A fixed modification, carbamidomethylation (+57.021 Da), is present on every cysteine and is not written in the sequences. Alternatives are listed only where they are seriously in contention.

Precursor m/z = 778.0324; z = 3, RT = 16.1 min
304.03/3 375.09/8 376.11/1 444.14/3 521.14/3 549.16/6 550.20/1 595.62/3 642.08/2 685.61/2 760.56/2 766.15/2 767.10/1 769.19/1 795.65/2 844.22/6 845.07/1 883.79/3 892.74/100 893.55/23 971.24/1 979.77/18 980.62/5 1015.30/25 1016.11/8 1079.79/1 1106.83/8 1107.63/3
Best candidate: unassigned
Measured neutral mass: 2331.075 Da

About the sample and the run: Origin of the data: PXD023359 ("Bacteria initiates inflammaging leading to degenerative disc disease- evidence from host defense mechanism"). The analysed material came from Homo sapiens. The sample: clinical group: degenerated disc. The digestion used trypsin. Acquisition details: instrument LTQ Orbitrap Velos, fragmentation CID. Expect fragment mass errors of up to 0.5 m/z.